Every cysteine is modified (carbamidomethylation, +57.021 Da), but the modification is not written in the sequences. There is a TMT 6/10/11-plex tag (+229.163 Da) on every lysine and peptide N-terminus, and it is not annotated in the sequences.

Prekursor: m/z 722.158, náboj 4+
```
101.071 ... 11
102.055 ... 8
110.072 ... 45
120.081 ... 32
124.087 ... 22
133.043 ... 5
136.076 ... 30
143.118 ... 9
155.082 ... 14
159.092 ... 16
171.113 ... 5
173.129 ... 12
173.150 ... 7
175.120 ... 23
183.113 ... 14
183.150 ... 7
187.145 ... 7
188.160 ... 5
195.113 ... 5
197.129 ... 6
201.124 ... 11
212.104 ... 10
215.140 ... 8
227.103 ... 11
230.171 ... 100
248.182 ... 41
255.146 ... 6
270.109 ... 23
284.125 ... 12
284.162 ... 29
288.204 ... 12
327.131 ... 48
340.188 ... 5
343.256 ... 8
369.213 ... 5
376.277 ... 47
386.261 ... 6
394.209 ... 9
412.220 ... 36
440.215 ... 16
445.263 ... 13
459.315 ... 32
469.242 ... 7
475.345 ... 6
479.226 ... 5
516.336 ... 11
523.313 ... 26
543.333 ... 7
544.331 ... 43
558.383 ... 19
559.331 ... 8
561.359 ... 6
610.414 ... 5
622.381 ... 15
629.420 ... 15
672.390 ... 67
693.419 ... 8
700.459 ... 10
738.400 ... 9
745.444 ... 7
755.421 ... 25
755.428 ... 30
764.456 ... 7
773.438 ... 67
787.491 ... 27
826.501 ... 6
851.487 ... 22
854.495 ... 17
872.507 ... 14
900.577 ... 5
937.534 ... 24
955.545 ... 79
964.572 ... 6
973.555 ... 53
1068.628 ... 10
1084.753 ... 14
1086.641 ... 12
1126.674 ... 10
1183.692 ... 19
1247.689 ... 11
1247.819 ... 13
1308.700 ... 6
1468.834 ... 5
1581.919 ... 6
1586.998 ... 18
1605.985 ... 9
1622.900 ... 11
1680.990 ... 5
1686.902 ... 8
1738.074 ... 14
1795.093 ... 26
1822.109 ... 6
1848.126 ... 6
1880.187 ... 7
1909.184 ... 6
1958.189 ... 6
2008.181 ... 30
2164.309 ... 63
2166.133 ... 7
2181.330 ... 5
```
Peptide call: TGGVQTVTLIPGDGIGPEISAAVM(+15.99)K
P(correct): 99%
Modifications: oxidation on M24
Formula: C121[13C]8H219N29[15N]2O40S
Backbone bonds with an ion: 17 of 24
Source protein: Isocitrate dehydrogenase [NAD] subunit alpha, mitochondrial (IDH3A, P50213)
Residues: 28-52
Species: Homo sapiens
Observed mass: 2884.603 Da
Order not shown by the fragments: T1-G3, P11-D13, G14-I15, G16-E18
Assignments: Imm-Q 101.071 | Imm-E 102.055 | whole tag 230.171 | int(PGD) 270.109 | int(GPE) 284.125 | int(PGDG) 327.131 | int(PEI) 340.188 | y1 376.277 | int(PGDGI) 440.215 | b3 445.263 | y2-CH4SO 459.315 | a4 516.336 | y2 523.313 | b4 544.331 | y3-CH4SO 558.383 | y3 622.381 | y4-CH4SO 629.420 | b5 672.390 | y4 693.419 | y5-CH4SO 700.459 | a6 745.444 | b6-H2O 755.428 | y5 764.456 | b6 773.438 | y6-CH4SO 787.491 | y6 851.487 | b7-H2O 854.495 | b7 872.507 | y7-CH4SO 900.577 | b8-H2O 955.545 | y7 964.572 | b8 973.555 | b9-H2O 1068.628 | b9 1086.641 | y9-CH4SO 1126.674 | y10-CH4SO 1183.692 | y10 1247.689 | b13 1468.834 | y15-CH4SO 1622.900 | y15 1686.902

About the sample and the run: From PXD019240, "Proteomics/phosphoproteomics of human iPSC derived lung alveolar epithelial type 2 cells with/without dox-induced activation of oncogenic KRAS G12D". Source organism: Homo sapiens. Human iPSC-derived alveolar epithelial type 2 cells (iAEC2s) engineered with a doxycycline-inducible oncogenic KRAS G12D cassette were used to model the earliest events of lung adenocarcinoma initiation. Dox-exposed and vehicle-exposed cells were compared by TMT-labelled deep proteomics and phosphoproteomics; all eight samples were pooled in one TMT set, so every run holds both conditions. Sample details: strain: iPSC line with NKX2-1 GFP and SFTPC tdTomato reporters; material: iPSC-derived alveolar epithelial type 2 cells; genotype: doxycycline-inducible KRAS G12D in AAVS1; extract: whole proteome; tmt mix: doxycycline vs vehicle. Enzyme used for proteolysis: trypsin. Acquisition instrument: Q Exactive HF-X. These are deconvoluted peaks, so an ion of higher charge, the precursor included, can appear at its 1+ m/z.